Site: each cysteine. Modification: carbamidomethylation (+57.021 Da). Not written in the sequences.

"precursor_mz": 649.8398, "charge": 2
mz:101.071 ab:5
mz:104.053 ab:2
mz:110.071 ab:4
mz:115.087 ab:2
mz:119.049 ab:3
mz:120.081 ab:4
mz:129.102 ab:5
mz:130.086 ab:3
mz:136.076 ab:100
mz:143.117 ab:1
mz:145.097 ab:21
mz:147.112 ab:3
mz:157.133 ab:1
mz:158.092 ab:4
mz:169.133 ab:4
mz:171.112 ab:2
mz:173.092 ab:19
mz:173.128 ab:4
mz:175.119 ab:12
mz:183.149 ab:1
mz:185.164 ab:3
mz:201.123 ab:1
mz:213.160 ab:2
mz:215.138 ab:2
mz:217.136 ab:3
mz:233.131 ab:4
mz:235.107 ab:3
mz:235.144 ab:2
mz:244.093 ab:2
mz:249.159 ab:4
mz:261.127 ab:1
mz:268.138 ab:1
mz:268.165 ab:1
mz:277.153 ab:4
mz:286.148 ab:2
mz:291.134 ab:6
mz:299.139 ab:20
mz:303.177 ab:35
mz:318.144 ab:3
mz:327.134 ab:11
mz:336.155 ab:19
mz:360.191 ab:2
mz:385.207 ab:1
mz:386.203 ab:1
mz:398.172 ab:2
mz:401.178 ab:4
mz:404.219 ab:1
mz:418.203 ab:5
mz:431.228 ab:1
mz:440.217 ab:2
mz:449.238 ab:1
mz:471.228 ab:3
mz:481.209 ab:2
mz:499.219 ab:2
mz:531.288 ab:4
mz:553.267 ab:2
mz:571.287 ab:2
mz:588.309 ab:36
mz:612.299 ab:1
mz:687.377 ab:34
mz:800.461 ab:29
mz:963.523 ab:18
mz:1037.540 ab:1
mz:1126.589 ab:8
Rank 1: TAYYLVGIDGAR
Assignment confidence: 99%
Mods: none
Molecular formula: C59H91N15O18
Monoisotopic mass: 1297.6667 Da
Mass error: -1.2 ppm
Cleavages seen: 9 of 11
From protein: 3-hydroxyacyl-[acyl-carrier-protein] dehydratase FabZ (fabZ, Q7WJ83)
Taxon: Bordetella bronchiseptica
Annotated peaks: 136.08 imm. Y | 588.31 y6 | 303.18 y3 | 687.38 y7 | 800.46 y8 | 145.10 a2 | 299.14 internal YY-CO | 173.09 b2 | 336.16 b3 | 963.52 y9 | 175.12 y1 | 327.13 internal YY | 1126.59 y10 | 418.20 y4 | 249.16 internal YL-CO | 401.18 y4-NH3 | 277.15 internal YL | 158.09 y1-NH3 | 531.29 y5 | 318.14 b3-H2O | 185.16 internal LV-CO | 235.11 internal AY | 440.22 internal YYL | 571.29 y6-NH3 | 499.22 b4 | 286.15 y3-NH3 | 481.21 b4-H2O | 398.17 internal AYY | 213.16 internal LV | 171.11 internal GI | 244.09 internal DGA | 143.12 internal GI-CO | 385.21 internal VGID | 612.30 b5

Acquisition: The sample was taken from Bordetella bronchiseptica. Experimental condition: material: cells; medium: Stainer-Scholte medium. Cleavage enzyme: trypsin. Mass spectrometer used: Q Exactive.